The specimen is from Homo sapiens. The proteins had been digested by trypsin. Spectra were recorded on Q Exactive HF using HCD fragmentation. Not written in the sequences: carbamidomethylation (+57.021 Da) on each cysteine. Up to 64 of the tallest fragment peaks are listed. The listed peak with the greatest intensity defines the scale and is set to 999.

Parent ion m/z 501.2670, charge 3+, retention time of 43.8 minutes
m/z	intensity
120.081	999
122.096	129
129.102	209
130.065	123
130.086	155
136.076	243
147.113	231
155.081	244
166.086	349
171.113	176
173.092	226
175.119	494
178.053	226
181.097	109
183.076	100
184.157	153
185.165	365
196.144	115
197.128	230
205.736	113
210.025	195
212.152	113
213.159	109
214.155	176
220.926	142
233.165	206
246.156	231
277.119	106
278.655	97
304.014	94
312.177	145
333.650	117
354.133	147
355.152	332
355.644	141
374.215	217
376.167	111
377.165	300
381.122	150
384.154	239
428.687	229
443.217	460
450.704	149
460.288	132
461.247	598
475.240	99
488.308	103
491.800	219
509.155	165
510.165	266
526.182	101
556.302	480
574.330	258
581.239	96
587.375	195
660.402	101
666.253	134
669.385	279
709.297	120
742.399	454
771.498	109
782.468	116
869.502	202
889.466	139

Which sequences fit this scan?
EAPTAYSLLIMHR, 0.99

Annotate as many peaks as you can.
- 136.076: imm Y
- 173.092: a2
- 175.119: y1
- 183.076: b2-H2O
- 278.655: y4 2+
- 312.177: y2
- 443.217: y3
- 556.302: y4
- 669.385: y5
- 782.468: y6
- 869.502: y7

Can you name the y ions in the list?
y1, y2, y3, y4, y5, y6 and y7.